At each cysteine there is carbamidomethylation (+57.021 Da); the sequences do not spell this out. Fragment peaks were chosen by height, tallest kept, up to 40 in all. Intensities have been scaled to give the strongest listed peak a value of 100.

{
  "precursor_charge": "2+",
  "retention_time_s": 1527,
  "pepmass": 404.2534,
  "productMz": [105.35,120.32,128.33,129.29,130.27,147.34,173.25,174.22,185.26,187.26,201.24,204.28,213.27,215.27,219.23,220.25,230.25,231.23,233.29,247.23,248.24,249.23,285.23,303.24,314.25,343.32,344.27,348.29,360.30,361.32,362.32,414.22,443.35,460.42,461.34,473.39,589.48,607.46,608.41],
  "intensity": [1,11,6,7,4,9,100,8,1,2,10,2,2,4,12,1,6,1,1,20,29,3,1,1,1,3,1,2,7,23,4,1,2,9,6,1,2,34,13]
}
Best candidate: SIFVLTK, almost certain
Formula: C39H66N8O10
Error: +2.5 ppm
Bond coverage: 5 of 6
Protein: Late embryogenesis abundant protein LEA-2 subgroup domain-containing protein (Nmar_1735, A9A2V4)
Location: 116-122
Precursor neutral mass: 806.492 Da
Order not fixed by the main ion series: S1-I2
Peak annotations: immonium F at 120.32, y1-H2O at 129.29, y1 at 147.34, a2 at 173.25, b2 at 201.24, y2-H2O at 230.25, y2 at 248.24, y3-H2O at 343.32, b3 at 348.29, y3 at 361.32, y3 13C at 362.32, y4 at 460.42, y5-H2O at 589.48, y5 at 607.46, y5 13C at 608.41

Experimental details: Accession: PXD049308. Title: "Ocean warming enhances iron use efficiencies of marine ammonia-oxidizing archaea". Taxon: Nitrosopumilus maritimus SCM1. Sample conditions: strain: SCM1; material: whole cells; medium: trace metal clean medium with 1 mM ammonia. Digestion: trypsin. The experiment used Orbitrap Fusion as its mass spectrometer. Expect fragment mass errors of up to 0.5 m/z.